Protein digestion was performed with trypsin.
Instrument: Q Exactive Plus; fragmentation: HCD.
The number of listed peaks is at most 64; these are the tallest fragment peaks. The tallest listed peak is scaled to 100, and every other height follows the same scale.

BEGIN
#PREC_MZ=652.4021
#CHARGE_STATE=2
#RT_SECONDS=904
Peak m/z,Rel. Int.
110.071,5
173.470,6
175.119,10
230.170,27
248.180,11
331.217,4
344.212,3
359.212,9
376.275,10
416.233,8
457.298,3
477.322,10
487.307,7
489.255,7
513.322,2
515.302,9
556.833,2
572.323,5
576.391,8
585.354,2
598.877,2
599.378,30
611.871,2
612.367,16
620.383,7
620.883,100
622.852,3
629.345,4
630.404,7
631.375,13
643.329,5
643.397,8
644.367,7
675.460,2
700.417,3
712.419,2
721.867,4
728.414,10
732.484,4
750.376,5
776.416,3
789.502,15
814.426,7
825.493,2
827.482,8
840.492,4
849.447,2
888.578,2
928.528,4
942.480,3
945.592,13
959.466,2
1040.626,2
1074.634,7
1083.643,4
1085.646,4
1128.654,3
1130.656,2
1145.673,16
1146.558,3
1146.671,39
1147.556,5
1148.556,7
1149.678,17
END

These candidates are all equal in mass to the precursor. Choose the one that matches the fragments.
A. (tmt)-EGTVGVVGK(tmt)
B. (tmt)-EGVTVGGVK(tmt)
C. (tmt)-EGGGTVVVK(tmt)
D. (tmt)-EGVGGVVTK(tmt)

Chosen: D ((tmt)-EGVGGVVTK(tmt)).

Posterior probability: 0.99
Fragment assignments:
376.275: y1
477.322: y2
576.391: y3
675.460: y4
732.484: y5
789.502: y6
888.578: y7
945.592: y8
359.212: b1
416.233: b2
515.302: b3
572.323: b4
629.345: b5
728.414: b6
827.482: b7
928.528: b8
331.217: a1
487.307: a3
700.417: a6
643.397: prec-H2O++
230.170: tag ion
Likely co-fragmented peptide: (tmt)-NLQNDQWR, 2+, precursor 651.84. Ions: y1 175.119, b2 457.298, y3 489.255, b3 585.354, b5 814.426, b6 942.480, y7 959.466